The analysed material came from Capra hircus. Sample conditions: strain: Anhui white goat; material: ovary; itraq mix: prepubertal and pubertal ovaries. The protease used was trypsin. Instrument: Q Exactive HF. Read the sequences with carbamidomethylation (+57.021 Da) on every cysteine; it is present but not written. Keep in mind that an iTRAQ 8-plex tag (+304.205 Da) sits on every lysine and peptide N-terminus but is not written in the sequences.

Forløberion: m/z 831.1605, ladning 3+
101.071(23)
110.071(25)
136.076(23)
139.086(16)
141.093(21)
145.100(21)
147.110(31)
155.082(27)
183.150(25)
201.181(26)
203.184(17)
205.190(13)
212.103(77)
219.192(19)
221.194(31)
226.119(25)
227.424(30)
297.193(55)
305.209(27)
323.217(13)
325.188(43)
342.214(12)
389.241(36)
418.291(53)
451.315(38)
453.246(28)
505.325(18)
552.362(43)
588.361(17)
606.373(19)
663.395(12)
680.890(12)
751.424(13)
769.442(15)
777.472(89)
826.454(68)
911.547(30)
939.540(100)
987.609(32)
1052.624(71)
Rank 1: ISTYGLLPGGIQPLPQTK, 99%
Elemental formula: C101[13C]14H191N27[15N]2O31 | Mass error: -3.0 ppm | Explained intensity: 68% | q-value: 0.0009 | Observed mass: 2490.460 Da
Marked peaks: 101.07 Imm-Q, 136.08 Imm-Y, 155.08 PG internal, 212.10 PGG internal, 226.12 QP internal, 305.21 cleaved tag, 389.24 y4++, 418.29 b1, 451.32 y1, 453.25 PGGIQ internal, 505.33 b2, 552.36 y2, 588.36 b3-H2O, 606.37 b3, 663.40 y3-NH3, 751.42 b4-H2O, 769.44 b4, 777.47 y4, 826.45 b5, 911.55 a6, 939.54 b6, 987.61 y6, 1052.62 b7